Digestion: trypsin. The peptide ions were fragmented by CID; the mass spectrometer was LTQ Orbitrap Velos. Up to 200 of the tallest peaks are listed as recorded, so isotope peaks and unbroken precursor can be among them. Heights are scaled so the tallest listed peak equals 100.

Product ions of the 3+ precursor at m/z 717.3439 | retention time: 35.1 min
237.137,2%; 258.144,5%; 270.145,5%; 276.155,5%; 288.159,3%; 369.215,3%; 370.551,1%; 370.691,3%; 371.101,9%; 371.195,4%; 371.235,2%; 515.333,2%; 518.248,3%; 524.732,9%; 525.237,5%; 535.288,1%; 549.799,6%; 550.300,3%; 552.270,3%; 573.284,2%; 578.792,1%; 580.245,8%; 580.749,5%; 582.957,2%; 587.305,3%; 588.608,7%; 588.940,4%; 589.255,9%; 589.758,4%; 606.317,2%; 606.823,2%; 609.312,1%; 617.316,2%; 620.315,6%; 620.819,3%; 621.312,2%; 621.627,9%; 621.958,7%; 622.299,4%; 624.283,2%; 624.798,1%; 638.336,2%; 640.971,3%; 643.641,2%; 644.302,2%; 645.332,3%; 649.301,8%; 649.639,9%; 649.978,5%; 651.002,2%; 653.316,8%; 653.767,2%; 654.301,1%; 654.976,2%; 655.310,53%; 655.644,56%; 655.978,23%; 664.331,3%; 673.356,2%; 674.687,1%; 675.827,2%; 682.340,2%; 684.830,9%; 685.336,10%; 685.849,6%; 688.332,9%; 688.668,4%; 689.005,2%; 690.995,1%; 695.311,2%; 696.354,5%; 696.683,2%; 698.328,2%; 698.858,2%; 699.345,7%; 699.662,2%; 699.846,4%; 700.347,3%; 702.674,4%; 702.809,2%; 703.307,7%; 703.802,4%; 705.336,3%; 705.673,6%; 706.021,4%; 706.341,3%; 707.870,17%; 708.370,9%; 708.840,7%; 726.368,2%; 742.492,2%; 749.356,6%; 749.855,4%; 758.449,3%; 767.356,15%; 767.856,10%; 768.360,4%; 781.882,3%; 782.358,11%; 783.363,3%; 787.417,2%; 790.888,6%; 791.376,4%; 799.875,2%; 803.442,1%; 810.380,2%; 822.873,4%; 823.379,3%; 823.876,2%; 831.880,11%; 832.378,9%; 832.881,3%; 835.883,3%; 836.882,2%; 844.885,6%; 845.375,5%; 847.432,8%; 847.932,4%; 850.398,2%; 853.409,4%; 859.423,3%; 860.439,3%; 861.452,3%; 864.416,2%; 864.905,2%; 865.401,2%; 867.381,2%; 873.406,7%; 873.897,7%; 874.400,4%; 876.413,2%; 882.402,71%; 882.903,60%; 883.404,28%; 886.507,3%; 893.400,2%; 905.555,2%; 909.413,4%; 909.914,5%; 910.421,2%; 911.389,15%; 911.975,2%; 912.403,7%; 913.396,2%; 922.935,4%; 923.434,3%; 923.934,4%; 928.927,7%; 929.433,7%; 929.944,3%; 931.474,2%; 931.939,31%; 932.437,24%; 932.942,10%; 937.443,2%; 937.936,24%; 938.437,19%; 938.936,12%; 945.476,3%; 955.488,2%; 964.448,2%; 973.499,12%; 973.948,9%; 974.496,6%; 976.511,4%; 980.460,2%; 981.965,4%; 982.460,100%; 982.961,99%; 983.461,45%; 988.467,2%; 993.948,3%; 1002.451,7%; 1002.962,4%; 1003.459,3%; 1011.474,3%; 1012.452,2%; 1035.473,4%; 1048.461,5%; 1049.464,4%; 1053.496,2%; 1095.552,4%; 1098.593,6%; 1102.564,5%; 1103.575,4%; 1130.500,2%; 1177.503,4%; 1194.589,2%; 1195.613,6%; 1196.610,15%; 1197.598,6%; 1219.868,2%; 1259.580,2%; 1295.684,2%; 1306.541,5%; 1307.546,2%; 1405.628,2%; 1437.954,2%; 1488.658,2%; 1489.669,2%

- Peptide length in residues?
  18 residues long.

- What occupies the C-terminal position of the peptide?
  The residue is lysine (K).

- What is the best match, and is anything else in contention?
  SVTVTQ[+0.9840]KVEEHEETFEEK
Match confidence: near certain
Other candidates: nothing close

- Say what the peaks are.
  276.155 y2 +EK; 552.270 y4 +FE; 653.316 y5 +T; 782.358 y6 +E; 911.389 y7 +E; 1048.461 y8 +H; 524.732 y8++; 1177.503 y9 +E; 589.255 y9++; 1306.541 y10 +E; 653.767 y10++; 1405.628 y11 +V; 703.307 y11++; 767.356 y12++ +K; 831.880 y13++ +Q[+0.9840]; 882.402 y14++ +T; 931.939 y15++ +V; 621.627 y15+++; 982.460 y16++ +T; 655.310 y16+++; 688.332 y17+++ +V; 288.159 b3 +SVT; 617.316 b6 +VTQ[+0.9840]; 1102.564 b10; 620.315 b11++ +H; 684.830 b12++ +E; 749.356 b13++ +E; 799.875 b14++ +T; 873.406 b15++ +F; 937.936 b16++ +E; 1002.451 b17++ +E; 258.144 y2-H2O; 893.400 y7-H2O; 580.245 y9-H2O++; 822.873 y13-H2O++; 873.897 y14-NH3++; 922.935 y15-H2O++; 973.948 y16-NH3++; 270.145 b3-H2O; 369.215 b4-H2O; 675.827 b12-H2O++; 790.888 b14-H2O++; 791.376 b14-NH3++; 864.416 b15-H2O++; 864.905 b15-NH3++; 928.927 b16-H2O++; 993.948 b17-NH3++; 525.237 y8++ isotope; 580.749 y9-H2O++ isotope; 589.758 y9++ isotope; 620.819 b11++ isotope; 621.958 y15+++ isotope; 655.644 y16+++ isotope; 655.978 y16+++ 2nd isotope; 685.336 b12++ isotope; 688.668 y17+++ isotope; 689.005 y17+++ 2nd isotope; 749.855 b13++ isotope; 767.856 y12++ isotope; 768.360 y12++ 2nd isotope; 783.363 y6 isotope; 823.379 y13-H2O++ isotope; 823.876 y13-H2O++ 2nd isotope; 832.378 y13++ isotope; 832.881 y13++ 2nd isotope; 865.401 b15-NH3++ isotope; 874.400 y14-NH3++ isotope; 882.903 y14++ isotope; 883.404 y14++ 2nd isotope; 923.434 y15-H2O++ isotope; 923.934 y15-H2O++ 2nd isotope; 929.433 b16-H2O++ isotope; 932.437 y15++ isotope; 932.942 y15++ 2nd isotope; 938.437 b16++ isotope; 938.936 b16++ 2nd isotope; 982.961 y16++ isotope; 983.461 y16++ 2nd isotope; 1049.464 y8 isotope; 1103.575 b10 isotope; 1307.546 y10 isotope